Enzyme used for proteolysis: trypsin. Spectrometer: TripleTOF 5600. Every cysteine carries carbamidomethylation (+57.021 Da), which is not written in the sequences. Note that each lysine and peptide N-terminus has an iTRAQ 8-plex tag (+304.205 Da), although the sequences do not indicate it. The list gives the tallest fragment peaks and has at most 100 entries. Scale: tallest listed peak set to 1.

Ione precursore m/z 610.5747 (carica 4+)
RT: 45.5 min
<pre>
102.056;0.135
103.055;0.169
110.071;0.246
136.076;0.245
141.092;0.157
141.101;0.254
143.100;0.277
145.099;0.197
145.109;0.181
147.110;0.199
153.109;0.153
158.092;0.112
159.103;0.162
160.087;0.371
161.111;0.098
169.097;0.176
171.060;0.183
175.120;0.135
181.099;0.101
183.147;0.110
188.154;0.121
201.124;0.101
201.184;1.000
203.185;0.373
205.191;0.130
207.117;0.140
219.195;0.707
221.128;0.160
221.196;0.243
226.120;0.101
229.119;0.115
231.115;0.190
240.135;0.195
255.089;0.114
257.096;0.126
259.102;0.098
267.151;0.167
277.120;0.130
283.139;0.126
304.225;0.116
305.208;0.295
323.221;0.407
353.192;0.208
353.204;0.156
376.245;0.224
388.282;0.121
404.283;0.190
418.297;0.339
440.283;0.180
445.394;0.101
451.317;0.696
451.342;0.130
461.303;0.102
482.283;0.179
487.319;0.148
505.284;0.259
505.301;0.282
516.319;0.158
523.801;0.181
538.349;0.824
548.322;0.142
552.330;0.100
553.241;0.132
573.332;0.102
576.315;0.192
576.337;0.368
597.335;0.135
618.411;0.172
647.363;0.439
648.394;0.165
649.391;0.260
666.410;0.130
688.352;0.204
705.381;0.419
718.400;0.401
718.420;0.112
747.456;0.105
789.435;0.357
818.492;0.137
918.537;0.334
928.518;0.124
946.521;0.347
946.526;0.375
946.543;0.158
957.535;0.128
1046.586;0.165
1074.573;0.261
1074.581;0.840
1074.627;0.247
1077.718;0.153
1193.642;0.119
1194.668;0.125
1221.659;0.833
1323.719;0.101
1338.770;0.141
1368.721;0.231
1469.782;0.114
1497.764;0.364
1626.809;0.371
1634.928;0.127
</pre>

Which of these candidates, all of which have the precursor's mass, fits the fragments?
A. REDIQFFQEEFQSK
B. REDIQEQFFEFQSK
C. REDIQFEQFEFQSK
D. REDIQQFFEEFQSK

D, i.e. REDIQQFFEEFQSK. Matching b and y ions: 9 for A, 8 for B, 8 for C and 11 for D.

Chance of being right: 99%
Annotation: 1074.581: b6; 1221.659: b7; 538.349: y2; 451.317: y1; 705.381: b3; 946.526: b5; 1626.809: b10; 1497.764: b9; 918.537: a5; 649.391: y3-NH3; 1368.721: b8; 353.192: b3 2+; 688.352: b3-NH3; 648.394: y3-H2O; 1046.586: a6; 102.056: imm(E); 666.410: y3; 928.518: b5-H2O; 573.332: b2-NH3